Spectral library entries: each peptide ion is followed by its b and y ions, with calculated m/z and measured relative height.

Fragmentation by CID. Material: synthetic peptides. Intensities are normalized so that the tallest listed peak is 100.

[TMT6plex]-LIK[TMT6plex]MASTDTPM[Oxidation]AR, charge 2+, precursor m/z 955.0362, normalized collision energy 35
<pre>
[483.221, 13] (y9²⁺)
[591.292, 33] (y5)
[706.319, 13] (y6)
[783.913, 20] (y12²⁺)
[1015.674, 7] (b5)
[1318.781, 100] (b8)
</pre>

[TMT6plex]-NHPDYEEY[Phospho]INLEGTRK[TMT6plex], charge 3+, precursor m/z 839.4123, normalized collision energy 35
<pre>
[317.216, 1] (y3²⁺)
[344.213, 20] (b1)
[345.727, 22] (y4²⁺)
[347.180, 2] (b4²⁺)
[376.276, 9] (y1)
[410.248, 2] (y5²⁺)
[466.790, 6] (y6²⁺)
[481.272, 33] (b2)
[493.232, 2] (b6²⁺)
[523.811, 4] (y7²⁺)
[532.377, 2] (y2)
[557.754, 8] (b7²⁺)
[578.325, 2] (b3)
[580.353, 5] (y8²⁺)
[633.424, 1] (y3)
[679.269, 17] (b8²⁺)
[690.446, 12] (y4)
[693.352, 46] (b4)
[701.868, 14] (y9²⁺)
[735.811, 6] (b9²⁺)
[766.390, 11] (y10²⁺)
[792.832, 7] (b10²⁺)
[819.489, 10] (y5)
[830.911, 16] (y11²⁺)
[849.374, 8] (b11²⁺)
[856.415, 4] (b5)
[912.443, 100] (y12²⁺)
[913.895, 14] (b12²⁺)
[932.573, 3] (y6)
[969.956, 37] (y13²⁺)
[985.458, 7] (b6)
[992.930, 3] (b14²⁺)
[1018.482, 86] (y14²⁺)
[1046.616, 7] (y7)
[1070.981, 11] (b15²⁺)
[1087.012, 9] (y15²⁺)
[1114.500, 6] (b7)
[1159.700, 3] (y8)
[1357.530, 1] (b8)
[1470.614, 1] (b9)
[1660.814, 1] (y11)
[1826.784, 4] (b12)
</pre>

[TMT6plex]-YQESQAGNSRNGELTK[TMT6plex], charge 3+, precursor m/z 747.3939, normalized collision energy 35
<pre>
[376.276, 29] (y1)
[393.234, 24] (b1)
[477.323, 34] (y2)
[521.292, 24] (b2)
[523.811, 5] (y7²⁺)
[567.327, 11] (y8²⁺)
[590.407, 79] (y3)
[624.349, 5] (y9²⁺)
[650.335, 58] (b3)
[652.860, 13] (y10²⁺)
[675.834, 24] (b10²⁺)
[688.378, 18] (y11²⁺)
[719.450, 29] (y4)
[732.855, 50] (b11²⁺)
[737.367, 21] (b4)
[761.366, 8] (b12²⁺)
[776.472, 29] (y5)
[795.924, 100] (y13²⁺)
[825.887, 63] (b13²⁺)
[860.445, 29] (y14²⁺)
[865.425, 34] (b5)
[882.429, 16] (b14²⁺)
[890.514, 34] (y6)
[924.474, 63] (y15²⁺)
[932.953, 21] (b15²⁺)
[936.462, 24] (b6)
[993.484, 13] (b7)
[1046.616, 3] (y7)
[1107.527, 16] (b8)
[1133.648, 3] (y8)
[1194.559, 5] (b9)
</pre>

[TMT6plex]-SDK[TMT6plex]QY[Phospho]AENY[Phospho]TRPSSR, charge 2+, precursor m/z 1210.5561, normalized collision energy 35
<pre>
[432.229, 55] (b2)
[446.236, 11] (y4)
[602.337, 4] (y5)
[630.772, 2] (y10²⁺)
[703.385, 5] (y6)
[752.287, 2] (y11²⁺)
[789.487, 7] (b3)
[859.367, 4] (b9²⁺)
[909.891, 1] (b10²⁺)
[917.546, 10] (b4)
[946.414, 100] (y7)
[987.942, 9] (b11²⁺)
[994.945, 94] (y13²⁺)
[1036.468, 3] (b12²⁺)
[1052.459, 24] (y14²⁺)
[1060.457, 19] (y8)
[1123.500, 25] (b14²⁺)
[1189.500, 10] (y9)
[1231.612, 2] (b6)
[1260.537, 9] (y10)
[1360.655, 16] (b7)
[1474.698, 6] (b8)
[1503.567, 5] (y11)
[1631.625, 1] (y12)
[1974.876, 7] (b11)
[1988.883, 24] (y13)
</pre>

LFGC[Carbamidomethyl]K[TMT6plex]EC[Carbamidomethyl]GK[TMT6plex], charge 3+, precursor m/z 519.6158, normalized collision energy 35
<pre>
[261.160, 8] (b2)
[297.168, 5] (y3²⁺)
[318.181, 2] (b3)
[361.689, 4] (y4²⁺)
[376.276, 17] (y1)
[418.239, 9] (b5²⁺)
[433.297, 100] (y2)
[478.212, 18] (b4)
[482.760, 28] (b6²⁺)
[540.318, 19] (y5²⁺)
[562.775, 8] (b7²⁺)
[591.286, 6] (b8²⁺)
[593.328, 27] (y3)
[620.333, 12] (y6²⁺)
[648.844, 71] (y7²⁺)
[722.370, 11] (y4)
[835.470, 2] (b5)
[964.512, 2] (b6)
</pre>

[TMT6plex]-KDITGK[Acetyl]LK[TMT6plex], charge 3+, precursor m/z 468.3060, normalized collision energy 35
<pre>
[330.236, 17] (y3²⁺)
[344.216, 7] (b4²⁺)
[358.747, 34] (y4²⁺)
[372.726, 4] (b5²⁺)
[376.276, 92] (y1)
[409.271, 16] (y5²⁺)
[457.779, 60] (b6²⁺)
[473.292, 2] (b2)
[489.360, 75] (y2)
[514.321, 100] (b7²⁺)
[523.326, 1] (y7²⁺)
[586.376, 10] (b3)
[659.465, 7] (y3)
[687.424, 16] (b4)
[716.487, 5] (y4)
[744.445, 5] (b5)
</pre>

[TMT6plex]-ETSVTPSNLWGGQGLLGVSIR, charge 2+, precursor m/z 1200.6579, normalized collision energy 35
<pre>
[359.213, 6] (b1)
[375.235, 2] (y3)
[460.260, 8] (b2)
[528.812, 8] (y11²⁺)
[531.325, 8] (y5)
[547.292, 22] (b3)
[644.409, 5] (y6)
[646.361, 27] (b4)
[747.409, 38] (b5)
[757.493, 2] (y7)
[814.515, 11] (y8)
[827.457, 6] (y16²⁺)
[931.493, 6] (b7)
[942.573, 5] (y9)
[971.031, 2] (y19²⁺)
[999.595, 14] (y10)
[1045.536, 13] (b8)
[1056.616, 29] (y11)
[1158.620, 24] (b9)
[1242.695, 24] (y12)
[1344.700, 14] (b10)
[1355.779, 8] (y13)
[1401.721, 6] (b11)
[1458.743, 3] (b12)
[1469.822, 8] (y14)
[1556.854, 5] (y15)
[1586.801, 11] (b13)
[1643.823, 3] (b14)
[1653.907, 100] (y16)
[1754.955, 35] (y17)
[1756.907, 10] (b15)
[1854.023, 6] (y18)
[1869.991, 8] (b16)
[1927.012, 2] (b17)
[1941.055, 5] (y19)
</pre>